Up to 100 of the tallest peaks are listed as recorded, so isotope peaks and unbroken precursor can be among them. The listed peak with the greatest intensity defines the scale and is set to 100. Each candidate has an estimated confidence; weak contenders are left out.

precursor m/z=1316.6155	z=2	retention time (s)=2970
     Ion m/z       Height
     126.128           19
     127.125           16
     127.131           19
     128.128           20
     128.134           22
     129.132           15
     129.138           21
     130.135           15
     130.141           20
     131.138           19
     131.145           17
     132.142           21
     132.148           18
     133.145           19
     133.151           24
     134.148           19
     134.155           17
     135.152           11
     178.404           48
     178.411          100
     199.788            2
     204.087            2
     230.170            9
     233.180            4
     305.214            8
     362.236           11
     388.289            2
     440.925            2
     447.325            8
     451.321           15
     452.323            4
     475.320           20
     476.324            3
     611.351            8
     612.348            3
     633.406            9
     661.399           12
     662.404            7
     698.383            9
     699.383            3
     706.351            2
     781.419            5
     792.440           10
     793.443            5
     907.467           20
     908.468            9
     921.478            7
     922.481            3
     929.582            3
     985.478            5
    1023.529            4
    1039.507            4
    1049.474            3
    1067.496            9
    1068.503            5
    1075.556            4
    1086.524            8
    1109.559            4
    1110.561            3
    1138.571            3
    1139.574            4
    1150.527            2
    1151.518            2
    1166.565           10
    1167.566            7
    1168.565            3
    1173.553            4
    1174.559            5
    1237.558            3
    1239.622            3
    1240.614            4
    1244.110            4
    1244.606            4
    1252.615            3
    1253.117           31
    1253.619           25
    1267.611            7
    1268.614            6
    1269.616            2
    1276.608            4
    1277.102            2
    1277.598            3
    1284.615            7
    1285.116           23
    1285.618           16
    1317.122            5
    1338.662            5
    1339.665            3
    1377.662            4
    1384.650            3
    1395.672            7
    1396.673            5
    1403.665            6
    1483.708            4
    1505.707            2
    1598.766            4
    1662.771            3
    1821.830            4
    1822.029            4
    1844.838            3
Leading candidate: (+304.21)-GLWMDC(+57.02)VTQSTGM(+15.99)M(+15.99)SC(+57.02)K(+304.21)
Estimated confidence: 99%
Runners-up: none found
Calculated monoisotopic mass: 2631.2121 Da
Precursor mass error: +1.7 ppm
Explained intensity: 62%
Bond coverage: 14 of 16
Protein: Claudin-7 (CLDN7, O95471)
Neutral mass: 2631.216 Da
Assignments: [(126.128, "reporter ion"), (127.125, "reporter ion"), (127.131, "reporter ion"), (128.128, "reporter ion"), (128.134, "reporter ion"), (129.132, "reporter ion"), (129.138, "reporter ion"), (130.135, "reporter ion"), (130.141, "reporter ion"), (131.138, "reporter ion"), (131.145, "reporter ion"), (132.142, "reporter ion"), (132.148, "reporter ion"), (133.145, "reporter ion"), (133.151, "reporter ion"), (134.148, "reporter ion"), (134.155, "reporter ion"), (135.152, "reporter ion"), (305.214, "tag ion"), (362.236, "b1"), (447.325, "a2"), (451.321, "y1"), (452.323, "y1 isotope"), (475.320, "b2"), (476.324, "b2 isotope"), (611.351, "y2"), (633.406, "a3"), (661.399, "b3"), (662.404, "b3 isotope"), (698.383, "y3"), (699.383, "y3 isotope"), (781.419, "y4-CH4SO"), (792.440, "b4"), (793.443, "b4 isotope"), (907.467, "b5"), (908.468, "b5 isotope"), (985.478, "y6-CH4SO"), (1039.507, "a6"), (1049.474, "y6"), (1067.496, "b6"), (1068.503, "b6 isotope"), (1086.524, "y7-CH4SO"), (1138.571, "a7"), (1150.527, "y7"), (1166.565, "b7"), (1167.566, "b7 isotope"), (1168.565, "b7 2nd isotope"), (1173.553, "y8-CH4SO"), (1174.559, "y8-CH4SO isotope"), (1237.558, "y8"), (1239.622, "a8"), (1267.611, "b8"), (1268.614, "b8 isotope"), (1269.616, "b8 2nd isotope"), (1284.615, "precursor-CH4SO++"), (1377.662, "b9-H2O"), (1395.672, "b9"), (1396.673, "b9 isotope")]

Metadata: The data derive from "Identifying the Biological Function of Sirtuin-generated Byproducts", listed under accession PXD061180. The biological source of the sample is Homo sapiens. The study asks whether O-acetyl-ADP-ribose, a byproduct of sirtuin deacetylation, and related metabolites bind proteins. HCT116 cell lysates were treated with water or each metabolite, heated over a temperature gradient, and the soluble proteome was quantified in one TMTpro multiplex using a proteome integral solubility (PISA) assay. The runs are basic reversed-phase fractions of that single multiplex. Conditions of this sample: strain: HCT116; material: cell lysate; extract: soluble fraction after 48-58 °C heat gradient; multiplexed treatments: water control, O-acetyl-ADP-ribose, ADP-ribose, nicotinamide, NAD, AMP (1 mM each). Proteolysis: trypsin. For these measurements the instrument was Orbitrap Fusion Lumos and fragmentation was done by HCD.